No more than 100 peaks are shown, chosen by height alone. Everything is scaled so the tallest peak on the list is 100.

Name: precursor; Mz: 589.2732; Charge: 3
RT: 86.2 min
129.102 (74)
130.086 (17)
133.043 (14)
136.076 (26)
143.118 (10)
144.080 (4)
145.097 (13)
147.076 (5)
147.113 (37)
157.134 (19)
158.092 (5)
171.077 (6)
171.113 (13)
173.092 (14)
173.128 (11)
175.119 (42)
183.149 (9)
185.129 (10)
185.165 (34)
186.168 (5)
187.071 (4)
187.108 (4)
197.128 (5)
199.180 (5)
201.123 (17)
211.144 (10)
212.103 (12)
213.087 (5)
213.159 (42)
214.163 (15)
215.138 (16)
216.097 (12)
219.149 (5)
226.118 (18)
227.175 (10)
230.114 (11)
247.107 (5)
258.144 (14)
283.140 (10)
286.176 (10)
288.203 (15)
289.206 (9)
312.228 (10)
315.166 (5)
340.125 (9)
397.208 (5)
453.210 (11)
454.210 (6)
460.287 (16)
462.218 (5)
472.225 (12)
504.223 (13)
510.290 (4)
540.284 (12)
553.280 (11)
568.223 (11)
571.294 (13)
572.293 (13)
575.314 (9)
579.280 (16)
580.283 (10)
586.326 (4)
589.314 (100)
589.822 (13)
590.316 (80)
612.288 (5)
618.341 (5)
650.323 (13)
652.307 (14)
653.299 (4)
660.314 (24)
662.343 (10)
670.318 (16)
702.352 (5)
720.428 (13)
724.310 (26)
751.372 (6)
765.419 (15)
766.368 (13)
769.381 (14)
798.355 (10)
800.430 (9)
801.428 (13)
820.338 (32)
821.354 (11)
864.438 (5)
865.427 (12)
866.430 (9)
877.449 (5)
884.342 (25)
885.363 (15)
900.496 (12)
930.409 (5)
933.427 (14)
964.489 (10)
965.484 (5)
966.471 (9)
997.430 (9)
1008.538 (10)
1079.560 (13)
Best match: TAGPQSQVLC(cam)GVM(ox)MDR
Confidence: 95%
Elemental formula: C70H120N22O25S3; Precursor mass error: +1.2 ppm; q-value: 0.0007; Protein's organism: Mus musculus; Measured neutral mass: 1764.798 Da
Peaks accounted for:
  175.119 y1
  724.310 y6
  884.342 y7
  660.314 y6-CH4SO
  670.318 b7
  933.427 y8-CH4SO
  133.043 imm. C(cam)
  173.092 b2
  652.307 b7-H2O
  769.381 b8
  504.223 y4-CH4SO
  145.097 a2
  212.103 b3-H2O
  230.114 b3
  568.223 y4
  997.430 y8
  751.372 b8-H2O
  158.092 y1-NH3

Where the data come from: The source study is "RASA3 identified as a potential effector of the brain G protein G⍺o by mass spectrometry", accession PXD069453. Material from Mus musculus was analysed. Recorded for this sample: material: whole brain lysate immunoprecipitate; treatment: control IgG IP; extract: gel plug in-gel tryptic digest. The digest was prepared with trypsin. Instrument for these spectra: Q Exactive Plus.